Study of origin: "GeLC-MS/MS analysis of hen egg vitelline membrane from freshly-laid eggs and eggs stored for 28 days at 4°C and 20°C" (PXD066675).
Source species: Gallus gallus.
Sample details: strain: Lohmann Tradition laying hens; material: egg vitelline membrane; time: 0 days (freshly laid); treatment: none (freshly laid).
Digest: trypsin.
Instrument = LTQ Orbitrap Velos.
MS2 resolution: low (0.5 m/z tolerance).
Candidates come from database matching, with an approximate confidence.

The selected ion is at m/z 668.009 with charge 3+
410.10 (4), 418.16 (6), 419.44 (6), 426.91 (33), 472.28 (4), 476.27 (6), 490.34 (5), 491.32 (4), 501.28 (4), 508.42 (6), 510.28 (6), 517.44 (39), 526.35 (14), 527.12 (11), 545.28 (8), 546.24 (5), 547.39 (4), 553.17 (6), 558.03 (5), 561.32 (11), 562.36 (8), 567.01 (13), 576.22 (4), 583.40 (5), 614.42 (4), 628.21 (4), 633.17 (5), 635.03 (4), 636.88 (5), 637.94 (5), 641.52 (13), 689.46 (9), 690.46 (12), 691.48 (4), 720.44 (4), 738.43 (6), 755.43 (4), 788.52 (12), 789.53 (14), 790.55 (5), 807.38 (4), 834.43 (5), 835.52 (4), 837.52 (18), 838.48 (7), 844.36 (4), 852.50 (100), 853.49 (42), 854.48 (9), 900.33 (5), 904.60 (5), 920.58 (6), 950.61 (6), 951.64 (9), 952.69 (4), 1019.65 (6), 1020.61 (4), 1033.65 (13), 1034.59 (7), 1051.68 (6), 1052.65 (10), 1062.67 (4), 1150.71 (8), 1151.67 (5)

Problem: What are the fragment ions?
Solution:
- y(6), 641.52
- y(7) +N, 755.43
- y(8) +P, 852.50
- y(8) 2+, 426.91
- y(9) +V, 951.64
- y(10) +T, 1052.65
- y(11) 2+ +I, 583.40
- b(7), 837.52
- b(8) +I, 950.61
- b(9) +T, 1051.68
- b(9) 2+, 526.35
- b(10) +V, 1150.71
- b(6)-H2O, 720.44
- b(9)-H2O, 1033.65
- b(9)-H2O 2+, 517.44
- b(10)-H2O 2+, 567.01
- b(7) M+1, 838.48
- y(8) M+1, 853.49
- y(9) M+1, 952.69
- b(9)-H2O M+1, 1034.59
- b(10) M+1, 1151.67

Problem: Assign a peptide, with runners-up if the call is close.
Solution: TREYTSVITVPNGGHWGK
Certainty: 0.99
Alternative assignments: none in contention

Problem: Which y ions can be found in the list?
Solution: y6, y7, y8, y9, y10 and y11.

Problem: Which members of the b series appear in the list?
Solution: b7, b8, b9 and b10.

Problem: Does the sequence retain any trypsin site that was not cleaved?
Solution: 1 (after R2).